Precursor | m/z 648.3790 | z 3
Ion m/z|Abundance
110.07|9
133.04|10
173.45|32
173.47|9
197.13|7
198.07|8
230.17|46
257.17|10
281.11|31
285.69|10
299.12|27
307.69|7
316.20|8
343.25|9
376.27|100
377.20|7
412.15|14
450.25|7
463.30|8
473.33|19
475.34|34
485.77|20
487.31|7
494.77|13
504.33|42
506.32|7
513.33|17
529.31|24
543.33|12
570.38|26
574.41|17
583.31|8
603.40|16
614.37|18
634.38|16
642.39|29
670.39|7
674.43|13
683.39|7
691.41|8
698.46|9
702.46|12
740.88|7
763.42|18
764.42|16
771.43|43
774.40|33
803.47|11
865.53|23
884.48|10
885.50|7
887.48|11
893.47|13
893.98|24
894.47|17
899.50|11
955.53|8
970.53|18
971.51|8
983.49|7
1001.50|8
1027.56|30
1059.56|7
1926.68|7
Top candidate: (+229.16)-AVELEQAGLEAVQK(+229.16)
Estimated confidence: 99%
Modifications: a TMT 6/10/11-plex tag on the N-terminus and a TMT 6/10/11-plex tag on K14 | Molecular formula: C80[13C]8H149N19[15N]2O27 | Explained intensity: 38% | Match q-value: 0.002 | Measured neutral mass: 1942.115 Da | Stretches of unproven order: A1-E3
What each peak is:
ion	m/z
y1	376.27
y2	504.33
y3	603.40
y4	674.43
y5	803.47
y7²⁺	487.31
b3	529.31
b4	642.39
b5	771.43
b6	899.50
b7	970.53
b8	1027.56
y12-H2O²⁺	763.42
tag ion	230.17

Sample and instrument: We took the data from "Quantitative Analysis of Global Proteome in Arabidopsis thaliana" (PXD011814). This sample is of Arabidopsis thaliana origin. Recorded for this sample: material: seedling. Proteolysis: trypsin. The fragmentation method was HCD, and the measurements were made on Q Exactive.